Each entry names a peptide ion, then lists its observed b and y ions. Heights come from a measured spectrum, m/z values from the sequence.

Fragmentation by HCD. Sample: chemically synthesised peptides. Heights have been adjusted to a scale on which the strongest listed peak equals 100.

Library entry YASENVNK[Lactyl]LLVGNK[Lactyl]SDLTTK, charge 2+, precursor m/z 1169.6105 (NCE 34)
1. m/z:147.1128 | ab:7 | assignment:y1+
2. m/z:235.1077 | ab:10 | assignment:b2+
3. m/z:248.1605 | ab:14 | assignment:y2+
4. m/z:322.1397 | ab:4 | assignment:b3+
5. m/z:349.2082 | ab:20 | assignment:y3+
6. m/z:451.1823 | ab:4 | assignment:b4+
7. m/z:462.2922 | ab:20 | assignment:y4+
8. m/z:565.2253 | ab:7 | assignment:b5+
9. m/z:577.3192 | ab:15 | assignment:y5+
10. m/z:664.2937 | ab:17 | assignment:b6+
11. m/z:664.3512 | ab:21 | assignment:y6+
12. m/z:778.3366 | ab:6 | assignment:b7+
13. m/z:864.4673 | ab:11 | assignment:y7+
14. m/z:978.4527 | ab:5 | assignment:b8+
15. m/z:978.5102 | ab:8 | assignment:y8+
16. m/z:1035.5317 | ab:100 | assignment:y9+
17. m/z:1091.5367 | ab:7 | assignment:b9+
18. m/z:1134.6001 | ab:43 | assignment:y10+
19. m/z:1204.6208 | ab:3 | assignment:b10+
20. m/z:1247.6842 | ab:49 | assignment:y11+
21. m/z:1360.7682 | ab:35 | assignment:y12+
22. m/z:1560.8843 | ab:8 | assignment:y13+
23. m/z:1674.9272 | ab:17 | assignment:y14+

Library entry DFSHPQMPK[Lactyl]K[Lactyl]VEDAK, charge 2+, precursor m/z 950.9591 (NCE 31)
1. m/z:147.1128 | ab:40 | assignment:y1+
2. m/z:218.1499 | ab:90 | assignment:y2+
3. m/z:263.1026 | ab:11 | assignment:b2+
4. m/z:333.1768 | ab:29 | assignment:y3+
5. m/z:350.1347 | ab:3 | assignment:b3+
6. m/z:422.1763 | ab:1 | assignment:b7++
7. m/z:462.2195 | ab:25 | assignment:y4+
8. m/z:487.1936 | ab:73 | assignment:b4+
9. m/z:529.7900 | ab:2 | assignment:y8++
10. m/z:561.2878 | ab:20 | assignment:y5+
11. m/z:570.7607 | ab:3 | assignment:b9++
12. m/z:584.2463 | ab:4 | assignment:b5+
13. m/z:659.3396 | ab:6 | assignment:y10++
14. m/z:670.8188 | ab:11 | assignment:b10++
15. m/z:707.8660 | ab:21 | assignment:y11++
16. m/z:712.3049 | ab:18 | assignment:b6+
17. m/z:761.4039 | ab:19 | assignment:y6+
18. m/z:776.3954 | ab:5 | assignment:y12++
19. m/z:819.9114 | ab:3 | assignment:y13++
20. m/z:843.3454 | ab:41 | assignment:b7+
21. m/z:893.4456 | ab:1 | assignment:y14++
22. m/z:940.3982 | ab:1 | assignment:b8+
23. m/z:961.5201 | ab:2 | assignment:y7+
24. m/z:1058.5729 | ab:46 | assignment:y8+
25. m/z:1140.5143 | ab:16 | assignment:b9+
26. m/z:1189.6133 | ab:20 | assignment:y9+
27. m/z:1317.6719 | ab:4 | assignment:y10+
28. m/z:1340.6304 | ab:21 | assignment:b10+
29. m/z:1414.7246 | ab:100 | assignment:y11+
30. m/z:1439.6987 | ab:9 | assignment:b11+
31. m/z:1568.7413 | ab:7 | assignment:b12+
32. m/z:1683.7683 | ab:12 | assignment:b13+

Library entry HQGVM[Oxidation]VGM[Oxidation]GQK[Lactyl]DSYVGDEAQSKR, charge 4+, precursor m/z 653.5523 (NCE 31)
1. m/z:175.1190 | ab:22 | assignment:y1+
2. m/z:195.6266 | ab:1 | assignment:y3++
3. m/z:211.6110 | ab:9 | assignment:b4++
4. m/z:240.1329 | ab:3 | assignment:y6+++
5. m/z:259.6559 | ab:1 | assignment:y4++
6. m/z:266.1248 | ab:26 | assignment:b2+
7. m/z:285.1287 | ab:73 | assignment:b5++
8. m/z:295.1745 | ab:8 | assignment:y5++
9. m/z:303.2139 | ab:4 | assignment:y2+
10. m/z:323.1462 | ab:8 | assignment:b3+
11. m/z:334.6629 | ab:24 | assignment:b6++
12. m/z:359.6957 | ab:8 | assignment:y6++
13. m/z:363.1736 | ab:58 | assignment:b7++
14. m/z:390.2459 | ab:20 | assignment:y3+
15. m/z:417.2092 | ab:9 | assignment:y7++
16. m/z:422.2146 | ab:54 | assignment:b4+
17. m/z:436.6913 | ab:16 | assignment:b8++
18. m/z:445.7200 | ab:19 | assignment:y8++
19. m/z:452.2126 | ab:2 | assignment:y12+++
20. m/z:465.2020 | ab:11 | assignment:b9++
21. m/z:495.2542 | ab:19 | assignment:y9++
22. m/z:518.3045 | ab:17 | assignment:y4+
23. m/z:518.9180 | ab:5 | assignment:y13+++
24. m/z:529.2313 | ab:4 | assignment:b10++
25. m/z:561.6042 | ab:2 | assignment:y14+++
26. m/z:569.2501 | ab:79 | assignment:b5+
27. m/z:576.7858 | ab:12 | assignment:y10++
28. m/z:580.6113 | ab:2 | assignment:y15+++
29. m/z:589.3416 | ab:23 | assignment:y5+
30. m/z:593.5994 | ab:1 | assignment:b16+++
31. m/z:620.3018 | ab:30 | assignment:y11++
32. m/z:629.2894 | ab:8 | assignment:b11++
33. m/z:629.6232 | ab:4 | assignment:y16+++
34. m/z:648.6303 | ab:3 | assignment:y17+++
35. m/z:668.3185 | ab:31 | assignment:b6+
36. m/z:677.8153 | ab:50 | assignment:y12++
37. m/z:681.6531 | ab:1 | assignment:y18+++
38. m/z:686.8029 | ab:1 | assignment:b12++
39. m/z:718.3842 | ab:22 | assignment:y6+
40. m/z:725.3399 | ab:52 | assignment:b7+
41. m/z:730.6649 | ab:1 | assignment:y19+++
42. m/z:777.8734 | ab:50 | assignment:y13++
43. m/z:782.6949 | ab:2 | assignment:y21+++
44. m/z:811.8505 | ab:3 | assignment:b14++
45. m/z:825.3810 | ab:2 | assignment:y22+++
46. m/z:833.4112 | ab:27 | assignment:y7+
47. m/z:841.9026 | ab:7 | assignment:y14++
48. m/z:870.4134 | ab:59 | assignment:y15++
49. m/z:889.8954 | ab:1 | assignment:b16++
50. m/z:890.4326 | ab:100 | assignment:y8+
51. m/z:929.3968 | ab:4 | assignment:b9+
52. m/z:943.9311 | ab:14 | assignment:y16++
53. m/z:972.4418 | ab:18 | assignment:y17++
54. m/z:989.5010 | ab:37 | assignment:y9+
55. m/z:1021.9760 | ab:10 | assignment:y18++
56. m/z:1057.4553 | ab:7 | assignment:b10+
57. m/z:1152.5643 | ab:10 | assignment:y10+
58. m/z:1173.5387 | ab:1 | assignment:y21++
59. m/z:1239.5964 | ab:9 | assignment:y11+
60. m/z:1257.5714 | ab:1 | assignment:b11+
61. m/z:1354.6233 | ab:9 | assignment:y12+
62. m/z:1554.7394 | ab:4 | assignment:y13+
63. m/z:1622.6937 | ab:1 | assignment:b14+
64. m/z:1682.7980 | ab:1 | assignment:y14+

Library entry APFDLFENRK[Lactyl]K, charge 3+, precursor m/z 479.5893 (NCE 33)
1. m/z:147.1128 | ab:15 | assignment:y1+
2. m/z:169.0972 | ab:22 | assignment:b2+
3. m/z:252.1686 | ab:4 | assignment:y3++
4. m/z:309.1901 | ab:9 | assignment:y4++
5. m/z:373.7114 | ab:8 | assignment:y5++
6. m/z:431.1925 | ab:4 | assignment:b4+
7. m/z:447.2456 | ab:55 | assignment:y6++
8. m/z:503.3300 | ab:19 | assignment:y3+
9. m/z:503.7876 | ab:51 | assignment:y7++
10. m/z:544.2766 | ab:3 | assignment:b5+
11. m/z:561.3011 | ab:83 | assignment:y8++
12. m/z:617.3729 | ab:67 | assignment:y4+
13. m/z:634.8353 | ab:95 | assignment:y9++
14. m/z:683.3617 | ab:8 | assignment:y10++
15. m/z:746.4155 | ab:95 | assignment:y5+
16. m/z:893.4839 | ab:100 | assignment:y6+
17. m/z:1006.5680 | ab:33 | assignment:y7+
18. m/z:1121.5950 | ab:29 | assignment:y8+
19. m/z:1268.6633 | ab:8 | assignment:y9+

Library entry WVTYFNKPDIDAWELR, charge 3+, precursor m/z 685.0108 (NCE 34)
1. m/z:175.1190 | ab:37 | assignment:y1+
2. m/z:286.1550 | ab:10 | assignment:b2+
3. m/z:288.2030 | ab:41 | assignment:y2+
4. m/z:302.1661 | ab:1 | assignment:y4++
5. m/z:387.2027 | ab:3 | assignment:b3+
6. m/z:417.2456 | ab:4 | assignment:y3+
7. m/z:550.2660 | ab:1 | assignment:b4+
8. m/z:557.7800 | ab:1 | assignment:y9++
9. m/z:603.3250 | ab:5 | assignment:y4+
10. m/z:621.8275 | ab:4 | assignment:y10++
11. m/z:674.3621 | ab:23 | assignment:y5+
12. m/z:678.8489 | ab:2 | assignment:y11++
13. m/z:697.3344 | ab:1 | assignment:b5+
14. m/z:752.3832 | ab:4 | assignment:y12++
15. m/z:789.3890 | ab:13 | assignment:y6+
16. m/z:811.3774 | ab:29 | assignment:b6+
17. m/z:833.9149 | ab:3 | assignment:y13++
18. m/z:884.4387 | ab:7 | assignment:y14++
19. m/z:902.4730 | ab:16 | assignment:y7+
20. m/z:933.9729 | ab:2 | assignment:y15++
21. m/z:1017.5000 | ab:8 | assignment:y8+
22. m/z:1114.5527 | ab:100 | assignment:y9+
23. m/z:1242.6477 | ab:7 | assignment:y10+
24. m/z:1356.6907 | ab:7 | assignment:y11+
25. m/z:1503.7590 | ab:3 | assignment:y12+

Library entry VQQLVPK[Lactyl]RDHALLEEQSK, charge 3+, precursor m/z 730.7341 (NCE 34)
1. m/z:147.1128 | ab:23 | assignment:y1+
2. m/z:181.6053 | ab:16 | assignment:y3++
3. m/z:228.1343 | ab:49 | assignment:b2+
4. m/z:234.1448 | ab:20 | assignment:y2+
5. m/z:356.1928 | ab:36 | assignment:b3+
6. m/z:362.2034 | ab:10 | assignment:y3+
7. m/z:469.2769 | ab:13 | assignment:b4+
8. m/z:491.2460 | ab:11 | assignment:y4+
9. m/z:620.2886 | ab:11 | assignment:y5+
10. m/z:672.8727 | ab:5 | assignment:b11++
11. m/z:729.4148 | ab:4 | assignment:b12++
12. m/z:733.3727 | ab:14 | assignment:y6+
13. m/z:763.4021 | ab:4 | assignment:y12++
14. m/z:811.9285 | ab:100 | assignment:y13++
15. m/z:846.4567 | ab:13 | assignment:y7+
16. m/z:861.4626 | ab:29 | assignment:y14++
17. m/z:917.4938 | ab:10 | assignment:y8+
18. m/z:918.0047 | ab:25 | assignment:y15++
19. m/z:982.0340 | ab:37 | assignment:y16++
20. m/z:1054.5527 | ab:8 | assignment:y9+
21. m/z:1344.7383 | ab:4 | assignment:b11+
22. m/z:1622.8496 | ab:9 | assignment:y13+

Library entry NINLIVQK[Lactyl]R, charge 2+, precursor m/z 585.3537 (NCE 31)
1. m/z:175.1190 | ab:59 | assignment:y1+
2. m/z:228.1343 | ab:100 | assignment:b2+
3. m/z:342.1772 | ab:12 | assignment:b3+
4. m/z:375.2350 | ab:15 | assignment:y2+
5. m/z:455.2613 | ab:10 | assignment:b4+
6. m/z:471.7902 | ab:7 | assignment:y7++
7. m/z:503.2936 | ab:32 | assignment:y3+
8. m/z:568.3453 | ab:26 | assignment:b5+
9. m/z:602.3621 | ab:54 | assignment:y4+
10. m/z:715.4461 | ab:37 | assignment:y5+
11. m/z:795.4723 | ab:1 | assignment:b7+
12. m/z:828.5302 | ab:16 | assignment:y6+
13. m/z:942.5731 | ab:78 | assignment:y7+

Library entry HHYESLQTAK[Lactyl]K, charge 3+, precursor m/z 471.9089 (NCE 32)
1. m/z:138.0662 | ab:11 | assignment:b2++
2. m/z:147.1128 | ab:42 | assignment:y1+
3. m/z:219.5979 | ab:1 | assignment:b3++
4. m/z:260.1605 | ab:2 | assignment:y4++
5. m/z:275.1251 | ab:60 | assignment:b2+
6. m/z:284.1191 | ab:9 | assignment:b4++
7. m/z:324.1898 | ab:9 | assignment:y5++
8. m/z:327.6352 | ab:49 | assignment:b5++
9. m/z:347.2289 | ab:47 | assignment:y2+
10. m/z:384.1772 | ab:4 | assignment:b6++
11. m/z:418.2660 | ab:35 | assignment:y3+
12. m/z:438.1884 | ab:9 | assignment:b3+
13. m/z:448.2065 | ab:16 | assignment:b7++
14. m/z:519.3137 | ab:100 | assignment:y4+
15. m/z:567.2310 | ab:27 | assignment:b4+
16. m/z:647.3723 | ab:51 | assignment:y5+
17. m/z:654.2631 | ab:52 | assignment:b5+
18. m/z:767.3471 | ab:33 | assignment:b6+
19. m/z:895.4057 | ab:4 | assignment:b7+

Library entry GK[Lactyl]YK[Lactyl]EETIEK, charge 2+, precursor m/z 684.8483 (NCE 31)
1. m/z:147.1128 | ab:28 | assignment:y1+
2. m/z:258.1448 | ab:100 | assignment:b2+
3. m/z:276.1554 | ab:17 | assignment:y2+
4. m/z:389.2395 | ab:10 | assignment:y3+
5. m/z:421.2082 | ab:19 | assignment:b3+
6. m/z:474.7478 | ab:1 | assignment:y7++
7. m/z:490.7322 | ab:1 | assignment:b7++
8. m/z:547.2742 | ab:2 | assignment:b8++
9. m/z:556.2795 | ab:22 | assignment:y8++
10. m/z:619.3297 | ab:16 | assignment:y5+
11. m/z:621.3243 | ab:3 | assignment:b4+
12. m/z:656.3376 | ab:9 | assignment:y9++
13. m/z:748.3723 | ab:45 | assignment:y6+
14. m/z:750.3668 | ab:2 | assignment:b5+
15. m/z:879.4094 | ab:1 | assignment:b6+
16. m/z:948.4884 | ab:40 | assignment:y7+
17. m/z:980.4571 | ab:2 | assignment:b7+
18. m/z:1093.5411 | ab:5 | assignment:b8+
19. m/z:1111.5518 | ab:83 | assignment:y8+
20. m/z:1222.5837 | ab:1 | assignment:b9+

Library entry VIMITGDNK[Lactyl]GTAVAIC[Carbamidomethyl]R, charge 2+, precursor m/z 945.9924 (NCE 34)
1. m/z:175.1190 | ab:53 | assignment:y1+
2. m/z:213.1598 | ab:100 | assignment:b2+
3. m/z:344.2002 | ab:51 | assignment:b3+
4. m/z:457.2843 | ab:7 | assignment:b4+
5. m/z:847.4454 | ab:15 | assignment:y8+
6. m/z:1333.6528 | ab:18 | assignment:y12+

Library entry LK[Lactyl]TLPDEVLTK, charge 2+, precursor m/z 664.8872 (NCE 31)
1. m/z:147.1128 | ab:12 | assignment:y1+
2. m/z:248.1605 | ab:17 | assignment:y2+
3. m/z:314.2074 | ab:72 | assignment:b2+
4. m/z:361.2445 | ab:20 | assignment:y3+
5. m/z:401.2213 | ab:2 | assignment:y7++
6. m/z:415.2551 | ab:49 | assignment:b3+
7. m/z:435.2344 | ab:3 | assignment:b7++
8. m/z:457.7633 | ab:1 | assignment:y8++
9. m/z:460.3130 | ab:9 | assignment:y4+
10. m/z:528.3392 | ab:5 | assignment:b4+
11. m/z:589.3555 | ab:13 | assignment:y5+
12. m/z:608.3452 | ab:6 | assignment:y10++
13. m/z:704.3825 | ab:3 | assignment:y6+
14. m/z:740.4189 | ab:1 | assignment:b6+
15. m/z:801.4352 | ab:100 | assignment:y7+
16. m/z:869.4615 | ab:1 | assignment:b7+
17. m/z:914.5193 | ab:23 | assignment:y8+
18. m/z:1015.5670 | ab:78 | assignment:y9+
19. m/z:1081.6140 | ab:1 | assignment:b9+
20. m/z:1182.6616 | ab:1 | assignment:b10+
21. m/z:1215.6831 | ab:5 | assignment:y10+

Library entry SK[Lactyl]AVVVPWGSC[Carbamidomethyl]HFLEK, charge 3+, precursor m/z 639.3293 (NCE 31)
1. m/z:147.1128 | ab:100 | assignment:y1+
2. m/z:180.0999 | ab:2 | assignment:b3++
3. m/z:276.1554 | ab:14 | assignment:y2+
4. m/z:288.1554 | ab:69 | assignment:b2+
5. m/z:359.1925 | ab:93 | assignment:b3+
6. m/z:458.2609 | ab:38 | assignment:b4+
7. m/z:489.2291 | ab:11 | assignment:y8++
8. m/z:536.3079 | ab:14 | assignment:y4+
9. m/z:557.3293 | ab:26 | assignment:b5+
10. m/z:630.7952 | ab:5 | assignment:y10++
11. m/z:656.3978 | ab:15 | assignment:b6+
12. m/z:673.3668 | ab:12 | assignment:y5+
13. m/z:680.3293 | ab:12 | assignment:y11++
14. m/z:729.8635 | ab:4 | assignment:y12++
15. m/z:820.9163 | ab:6 | assignment:b14++
16. m/z:920.4294 | ab:5 | assignment:y7+
17. m/z:939.5298 | ab:6 | assignment:b8+
18. m/z:977.4509 | ab:21 | assignment:y8+
19. m/z:1359.6514 | ab:2 | assignment:y11+

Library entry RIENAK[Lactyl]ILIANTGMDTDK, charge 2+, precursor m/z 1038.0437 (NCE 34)
1. m/z:147.1128 | ab:60 | assignment:y1+
2. m/z:262.1397 | ab:56 | assignment:y2+
3. m/z:363.1874 | ab:87 | assignment:y3+
4. m/z:399.2350 | ab:20 | assignment:b3+
5. m/z:478.2144 | ab:71 | assignment:y4+
6. m/z:513.2780 | ab:13 | assignment:b4+
7. m/z:584.3151 | ab:17 | assignment:b5+
8. m/z:609.2549 | ab:25 | assignment:y5+
9. m/z:666.2763 | ab:46 | assignment:y6+
10. m/z:767.3240 | ab:38 | assignment:y7+
11. m/z:784.4312 | ab:50 | assignment:b6+
12. m/z:881.3669 | ab:32 | assignment:y8+
13. m/z:897.5153 | ab:75 | assignment:b7+
14. m/z:952.4041 | ab:70 | assignment:y9+
15. m/z:1010.5993 | ab:98 | assignment:b8+
16. m/z:1065.4882 | ab:18 | assignment:y10+
17. m/z:1123.6833 | ab:100 | assignment:b9+
18. m/z:1178.5721 | ab:20 | assignment:y11+
19. m/z:1194.7205 | ab:55 | assignment:b10+
20. m/z:1308.7634 | ab:52 | assignment:b11+
21. m/z:1409.8110 | ab:15 | assignment:b12+
22. m/z:1466.8325 | ab:21 | assignment:b13+
23. m/z:1597.8730 | ab:10 | assignment:b14+
24. m/z:1712.9000 | ab:42 | assignment:b15+
25. m/z:1928.9746 | ab:17 | assignment:b17+

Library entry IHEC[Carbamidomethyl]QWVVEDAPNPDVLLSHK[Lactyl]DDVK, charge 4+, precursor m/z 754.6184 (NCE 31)
1. m/z:147.1128 | ab:22 | assignment:y1+
2. m/z:226.1219 | ab:18 | assignment:y5+++
3. m/z:246.1812 | ab:47 | assignment:y2+
4. m/z:251.1503 | ab:29 | assignment:b2+
5. m/z:361.2082 | ab:2 | assignment:y3+
6. m/z:380.1928 | ab:12 | assignment:b3+
7. m/z:476.2351 | ab:1 | assignment:y4+
8. m/z:479.9243 | ab:4 | assignment:y12+++
9. m/z:507.2667 | ab:8 | assignment:y8++
10. m/z:517.9386 | ab:4 | assignment:y13+++
11. m/z:550.2896 | ab:15 | assignment:y14+++
12. m/z:563.8088 | ab:2 | assignment:y9++
13. m/z:612.3109 | ab:2 | assignment:y16+++
14. m/z:613.3430 | ab:10 | assignment:y10++
15. m/z:670.8564 | ab:1 | assignment:y11++
16. m/z:688.3479 | ab:2 | assignment:y18+++
17. m/z:719.3828 | ab:77 | assignment:y12++
18. m/z:776.4043 | ab:8 | assignment:y13++
19. m/z:813.4101 | ab:18 | assignment:y6+
20. m/z:824.9307 | ab:100 | assignment:y14++
21. m/z:860.4492 | ab:23 | assignment:y15++
22. m/z:900.4421 | ab:31 | assignment:y7+
23. m/z:917.9627 | ab:25 | assignment:y16++
24. m/z:922.4411 | ab:2 | assignment:y23+++
25. m/z:953.4298 | ab:4 | assignment:b7+
26. m/z:1013.5262 | ab:29 | assignment:y8+
27. m/z:1032.0182 | ab:27 | assignment:y18++
28. m/z:1081.5524 | ab:3 | assignment:y19++
29. m/z:1126.6102 | ab:16 | assignment:y9+
30. m/z:1225.6787 | ab:12 | assignment:y10+
31. m/z:1340.7056 | ab:5 | assignment:y11+
32. m/z:1435.1768 | ab:3 | assignment:b24++
33. m/z:1437.7584 | ab:44 | assignment:y12+
34. m/z:1464.6576 | ab:1 | assignment:b12+
35. m/z:1551.8013 | ab:5 | assignment:y13+
36. m/z:1648.8541 | ab:4 | assignment:y14+